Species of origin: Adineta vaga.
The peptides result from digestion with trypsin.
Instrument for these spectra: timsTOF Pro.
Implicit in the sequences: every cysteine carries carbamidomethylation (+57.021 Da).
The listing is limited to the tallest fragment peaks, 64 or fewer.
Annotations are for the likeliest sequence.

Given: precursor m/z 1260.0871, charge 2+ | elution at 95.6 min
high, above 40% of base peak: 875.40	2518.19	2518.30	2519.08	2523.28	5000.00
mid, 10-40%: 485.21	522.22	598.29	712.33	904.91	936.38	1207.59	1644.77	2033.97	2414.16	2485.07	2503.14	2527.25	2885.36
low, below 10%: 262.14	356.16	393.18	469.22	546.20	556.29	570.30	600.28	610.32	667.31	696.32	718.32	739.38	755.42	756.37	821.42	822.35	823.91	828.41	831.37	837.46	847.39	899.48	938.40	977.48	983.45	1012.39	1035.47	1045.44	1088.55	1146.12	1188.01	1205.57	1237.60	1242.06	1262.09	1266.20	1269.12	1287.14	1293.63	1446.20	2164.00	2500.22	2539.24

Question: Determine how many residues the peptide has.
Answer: Residues: 21.

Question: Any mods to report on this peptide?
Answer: Yes - cyclisation to pyroglutamate on the N-terminus.

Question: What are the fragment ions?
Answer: 393.18 = y3+ +DMK; 522.22 = y4+ +E; 822.35 = y6+ +NW; 936.38 = y7+ +N; 1035.47 = y8+ +V; 1205.57 = y10+ +GI; 1644.77 = y14+; 2164.00 = y18+; 356.16 = b3+ +(-17.03)-QML; 485.21 = b4+ +E; 598.29 = b5+ +I; 712.33 = b6+ +N; 875.40 = b7+ +Y; 570.30 = a5+; 610.32 = internal PVENGI

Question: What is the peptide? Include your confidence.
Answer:
#1 (-17.03)-QMLEINYPVENGIVNNWEDMK 98%

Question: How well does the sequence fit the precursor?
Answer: With a calculated m/z of 1260.0827, the error comes to +3.5 ppm.

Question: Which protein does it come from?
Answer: Actin-related protein 2 (XAT740_LOCUS9577, A0A814BTI1, Adineta ricciae), residues 66 to 86.

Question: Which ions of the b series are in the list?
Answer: b3, b4, b5, b6 and b7.